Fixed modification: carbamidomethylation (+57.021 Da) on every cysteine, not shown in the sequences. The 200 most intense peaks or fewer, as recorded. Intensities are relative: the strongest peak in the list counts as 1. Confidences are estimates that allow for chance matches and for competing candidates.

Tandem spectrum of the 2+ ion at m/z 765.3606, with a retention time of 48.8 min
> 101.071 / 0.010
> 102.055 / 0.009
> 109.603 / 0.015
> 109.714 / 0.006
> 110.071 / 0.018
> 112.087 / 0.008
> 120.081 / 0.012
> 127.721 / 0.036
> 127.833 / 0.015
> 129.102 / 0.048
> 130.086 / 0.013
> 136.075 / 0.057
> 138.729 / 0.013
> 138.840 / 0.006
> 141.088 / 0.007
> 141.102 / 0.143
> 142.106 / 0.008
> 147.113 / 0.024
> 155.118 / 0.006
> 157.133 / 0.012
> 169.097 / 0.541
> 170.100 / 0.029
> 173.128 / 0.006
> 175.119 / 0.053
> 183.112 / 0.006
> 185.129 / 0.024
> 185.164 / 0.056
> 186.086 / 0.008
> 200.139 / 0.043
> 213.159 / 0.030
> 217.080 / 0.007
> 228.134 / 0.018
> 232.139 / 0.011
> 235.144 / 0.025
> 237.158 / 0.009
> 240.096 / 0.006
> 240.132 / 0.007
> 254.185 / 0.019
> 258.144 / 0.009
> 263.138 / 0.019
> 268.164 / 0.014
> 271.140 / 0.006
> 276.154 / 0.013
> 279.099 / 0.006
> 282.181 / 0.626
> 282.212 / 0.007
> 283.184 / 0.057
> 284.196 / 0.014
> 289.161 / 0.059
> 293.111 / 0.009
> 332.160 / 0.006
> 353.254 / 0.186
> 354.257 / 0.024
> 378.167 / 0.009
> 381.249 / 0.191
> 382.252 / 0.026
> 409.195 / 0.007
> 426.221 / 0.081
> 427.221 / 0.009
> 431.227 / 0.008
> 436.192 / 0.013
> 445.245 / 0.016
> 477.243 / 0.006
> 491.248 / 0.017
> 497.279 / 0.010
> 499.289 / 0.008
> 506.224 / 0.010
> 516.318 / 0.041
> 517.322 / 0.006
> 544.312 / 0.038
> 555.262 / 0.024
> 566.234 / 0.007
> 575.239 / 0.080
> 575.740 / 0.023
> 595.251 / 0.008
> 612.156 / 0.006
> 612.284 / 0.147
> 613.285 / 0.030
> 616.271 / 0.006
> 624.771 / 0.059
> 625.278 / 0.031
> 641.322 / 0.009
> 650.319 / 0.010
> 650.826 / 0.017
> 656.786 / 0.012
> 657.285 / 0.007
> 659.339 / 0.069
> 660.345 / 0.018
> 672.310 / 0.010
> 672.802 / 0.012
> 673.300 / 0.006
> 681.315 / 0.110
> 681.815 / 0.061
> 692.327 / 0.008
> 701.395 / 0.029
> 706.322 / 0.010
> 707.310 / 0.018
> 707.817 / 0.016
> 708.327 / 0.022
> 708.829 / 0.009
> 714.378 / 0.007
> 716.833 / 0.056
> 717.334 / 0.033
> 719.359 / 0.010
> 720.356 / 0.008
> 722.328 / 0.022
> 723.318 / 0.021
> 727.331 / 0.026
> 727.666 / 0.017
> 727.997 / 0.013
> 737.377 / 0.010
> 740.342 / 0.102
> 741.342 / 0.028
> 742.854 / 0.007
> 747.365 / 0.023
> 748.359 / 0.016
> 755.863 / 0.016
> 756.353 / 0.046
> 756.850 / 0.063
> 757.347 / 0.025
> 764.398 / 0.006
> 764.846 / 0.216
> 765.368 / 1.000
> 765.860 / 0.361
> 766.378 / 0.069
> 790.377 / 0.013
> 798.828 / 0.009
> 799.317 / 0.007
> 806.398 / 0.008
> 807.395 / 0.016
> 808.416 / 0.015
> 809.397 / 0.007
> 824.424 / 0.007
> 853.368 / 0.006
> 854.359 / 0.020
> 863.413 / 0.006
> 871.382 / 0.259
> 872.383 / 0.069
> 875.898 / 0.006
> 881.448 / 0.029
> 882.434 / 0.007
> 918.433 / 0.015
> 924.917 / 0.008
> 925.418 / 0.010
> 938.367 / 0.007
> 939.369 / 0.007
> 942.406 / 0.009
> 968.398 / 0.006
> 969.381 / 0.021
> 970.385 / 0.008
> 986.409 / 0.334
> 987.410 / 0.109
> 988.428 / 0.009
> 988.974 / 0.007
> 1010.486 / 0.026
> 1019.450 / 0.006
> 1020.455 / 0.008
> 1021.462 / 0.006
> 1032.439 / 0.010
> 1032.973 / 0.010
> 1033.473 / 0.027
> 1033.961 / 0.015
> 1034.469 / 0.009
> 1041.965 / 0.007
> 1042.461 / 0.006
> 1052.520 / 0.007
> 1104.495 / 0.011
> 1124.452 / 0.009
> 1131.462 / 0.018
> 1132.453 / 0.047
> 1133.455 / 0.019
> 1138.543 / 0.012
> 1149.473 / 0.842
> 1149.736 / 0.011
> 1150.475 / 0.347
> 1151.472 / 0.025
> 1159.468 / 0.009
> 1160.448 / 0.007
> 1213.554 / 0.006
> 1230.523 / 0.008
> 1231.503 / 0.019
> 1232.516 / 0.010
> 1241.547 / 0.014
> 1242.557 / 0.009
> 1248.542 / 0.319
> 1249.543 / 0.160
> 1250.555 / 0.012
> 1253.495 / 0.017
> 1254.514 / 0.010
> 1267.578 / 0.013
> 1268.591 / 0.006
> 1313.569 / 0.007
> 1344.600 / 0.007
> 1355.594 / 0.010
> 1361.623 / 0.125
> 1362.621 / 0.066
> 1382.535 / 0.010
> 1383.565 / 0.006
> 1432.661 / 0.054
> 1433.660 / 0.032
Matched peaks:
mz,ion
101.071,Imm-Q
102.055,Imm-E
110.071,Imm-H
112.087,Imm-R-NH3
136.075,Imm-Y
141.102,a2
142.106,a2 isotope
157.133,internal AL-CO
169.097,b2
170.100,b2 isotope
175.119,y1
185.129,internal AL
185.164,internal LV-CO
186.086,internal QG
213.159,internal LV
235.144,internal VY-CO
254.185,a3
263.138,internal VY
279.099,internal YD
282.181,b3
283.184,b3 isotope
284.196,internal ALV
289.161,y2
353.254,a4
354.257,a4 isotope
378.167,internal VYD
381.249,b4
382.252,b4 isotope
409.195,y3-NH3
426.221,y3
427.221,y3 isotope
436.192,y7++
491.248,internal LVYD
516.318,a5
517.322,a5 isotope
544.312,b5
555.262,y4
566.234,y9-H2O++
575.239,y9++
575.740,y9++ isotope
595.251,y5-NH3
612.284,y5
613.285,y5 isotope
624.771,y10++
625.278,y10++ isotope
641.322,b6-H2O
659.339,b6
660.345,b6 isotope
672.310,y11-H2O++
672.802,y11-NH3++
673.300,y11-NH3++ isotope
681.315,y11++
681.815,y11++ isotope
708.327,y12-NH3++
708.829,y12-NH3++ isotope
716.833,y12++
717.334,y12++ isotope
722.328,y6-H2O
723.318,y6-NH3
740.342,y6
741.342,y6 isotope
756.353,precursor-H2O++
756.850,precursor-NH3++
757.347,precursor-NH3++ isotope
790.377,b7
853.368,y7-H2O
854.359,y7-NH3
871.382,y7
872.383,y7 isotope
918.433,b8
968.398,y8-H2O
969.381,y8-NH3
970.385,y8-NH3 isotope
986.409,y8
987.410,y8 isotope
1104.495,b10
1131.462,y9-H2O
1132.453,y9-NH3
1133.455,y9-NH3 isotope
1149.473,y9
1150.475,y9 isotope
1151.472,y9 2nd isotope
1230.523,y10-H2O
1231.503,y10-NH3
1232.516,y10-NH3 isotope
1248.542,y10
1249.543,y10 isotope
1250.555,y10 2nd isotope
1344.600,y11-NH3
1355.594,b12
1361.623,y11
1362.621,y11 isotope
1432.661,y12
1433.660,y12 isotope
Peptide: PALVYDMQGEHNR
Confidence in the match: 99%
Elemental formula: C65H100N20O21S | Theoretical neutral mass: 1528.7093 Da | Precursor mass error: -1.7 ppm | Cleavages seen: 12 of 12 | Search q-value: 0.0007 | Protein match: OmpA family protein (DWX27_07550, A0A3E4KW00) | Observed mass: 1528.707 Da | Order not shown by the fragments: none

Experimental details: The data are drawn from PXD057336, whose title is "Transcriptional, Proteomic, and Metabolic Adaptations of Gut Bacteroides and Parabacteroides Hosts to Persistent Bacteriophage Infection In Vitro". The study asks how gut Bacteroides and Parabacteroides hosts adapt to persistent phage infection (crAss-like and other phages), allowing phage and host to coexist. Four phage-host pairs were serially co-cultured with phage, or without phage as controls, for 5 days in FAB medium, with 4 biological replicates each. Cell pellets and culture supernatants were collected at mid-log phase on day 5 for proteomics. The peptides come from proteins digested with trypsin. Fragment spectra were generated by HCD and measured on Orbitrap Exploris 480.